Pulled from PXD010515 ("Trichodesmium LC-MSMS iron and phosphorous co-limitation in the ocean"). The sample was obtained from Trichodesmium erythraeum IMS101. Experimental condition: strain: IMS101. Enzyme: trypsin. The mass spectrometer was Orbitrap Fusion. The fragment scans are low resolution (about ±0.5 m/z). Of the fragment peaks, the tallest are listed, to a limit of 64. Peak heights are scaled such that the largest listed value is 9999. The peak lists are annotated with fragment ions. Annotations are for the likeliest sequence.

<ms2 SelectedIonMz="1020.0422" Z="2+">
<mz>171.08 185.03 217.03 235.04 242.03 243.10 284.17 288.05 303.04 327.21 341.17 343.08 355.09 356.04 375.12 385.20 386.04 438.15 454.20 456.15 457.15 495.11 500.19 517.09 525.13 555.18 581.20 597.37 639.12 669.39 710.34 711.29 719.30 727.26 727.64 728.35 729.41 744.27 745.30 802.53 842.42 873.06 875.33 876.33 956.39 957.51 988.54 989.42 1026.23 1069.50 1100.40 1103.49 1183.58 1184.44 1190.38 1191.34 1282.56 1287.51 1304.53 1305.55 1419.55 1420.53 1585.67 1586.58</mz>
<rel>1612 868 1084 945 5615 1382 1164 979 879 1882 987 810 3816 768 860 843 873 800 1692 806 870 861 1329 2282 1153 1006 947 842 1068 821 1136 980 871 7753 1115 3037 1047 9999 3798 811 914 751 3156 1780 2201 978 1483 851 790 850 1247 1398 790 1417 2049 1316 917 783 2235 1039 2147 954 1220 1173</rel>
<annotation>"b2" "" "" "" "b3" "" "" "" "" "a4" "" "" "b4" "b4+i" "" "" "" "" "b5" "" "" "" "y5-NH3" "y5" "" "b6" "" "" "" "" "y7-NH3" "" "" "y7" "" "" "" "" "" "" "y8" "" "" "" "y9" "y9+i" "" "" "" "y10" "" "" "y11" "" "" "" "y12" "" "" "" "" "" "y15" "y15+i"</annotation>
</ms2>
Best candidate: AVALVTSDVNINDPIQNGAK
Est. probability: 99%
Theoretical neutral mass: 2038.0695 Da; Error: +0.2 ppm; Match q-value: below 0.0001; Source protein: Sulphate transporter (Tery_1057, Q116Z6); Residues the ladder does not order: A1-V2, S7-D8, P14-I15, Q16-K20